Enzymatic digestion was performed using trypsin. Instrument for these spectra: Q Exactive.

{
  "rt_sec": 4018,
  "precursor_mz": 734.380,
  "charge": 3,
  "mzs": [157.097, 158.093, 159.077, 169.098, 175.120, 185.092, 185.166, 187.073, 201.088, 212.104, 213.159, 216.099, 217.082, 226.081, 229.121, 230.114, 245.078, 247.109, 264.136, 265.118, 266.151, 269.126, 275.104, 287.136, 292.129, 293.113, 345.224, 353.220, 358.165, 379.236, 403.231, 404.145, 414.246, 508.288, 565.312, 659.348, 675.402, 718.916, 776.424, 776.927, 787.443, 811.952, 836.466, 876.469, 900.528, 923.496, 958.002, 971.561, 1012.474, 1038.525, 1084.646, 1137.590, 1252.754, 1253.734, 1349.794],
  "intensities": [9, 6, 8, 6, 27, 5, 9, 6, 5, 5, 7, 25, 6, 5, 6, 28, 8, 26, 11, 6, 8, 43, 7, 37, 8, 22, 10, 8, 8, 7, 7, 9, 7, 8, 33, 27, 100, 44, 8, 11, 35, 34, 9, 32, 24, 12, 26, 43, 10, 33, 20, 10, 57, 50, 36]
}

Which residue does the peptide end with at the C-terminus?
The residue is arginine (R).

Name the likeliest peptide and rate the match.
ASQYEADSPPALALKQQVER
How sure: 0.99
Not ruled out: none

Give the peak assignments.
157.097 -> int. SP-CO; 158.093 -> y1-NH3+; 159.077 -> b2+; 169.098 -> int. PA; 175.120 -> y1+; 185.092 -> int. SP; 187.073 -> int. AD; 201.088 -> int. EA; 216.099 -> int. SQ; 229.121 -> int. VE; 264.136 -> int. QY-CO; 265.118 -> int. YE-CO; 266.151 -> y4++; 269.126 -> b3-H2O+; 275.104 -> int. YE-H2O; 287.136 -> b3+; 292.129 -> int. QY; 293.113 -> int. YE; 353.220 -> int. PALA; 379.236 -> int. PPAL; 403.231 -> y3+; 659.348 -> y5+; 675.402 -> y12++; 718.916 -> y13++; 776.424 -> y14++; 776.927 -> y14++ 13C; 787.443 -> y6+; 811.952 -> y15++; 876.469 -> y16++; 900.528 -> y7+; 958.002 -> y17++; 971.561 -> y8+; 1084.646 -> y9+; 1252.754 -> y11+; 1349.794 -> y12+

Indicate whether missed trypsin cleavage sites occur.
The missed-cleavage count is 1, with no cut after K15.

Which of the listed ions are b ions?
b2 and b3.

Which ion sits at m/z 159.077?
The signal at m/z 159.077 is annotated b2+: the first 2 residues (AS), charge 1+.

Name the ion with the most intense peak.
The m/z 675.402 peak is y12++, meaning the last 12 residues (PPALALKQQVER), charge 2+.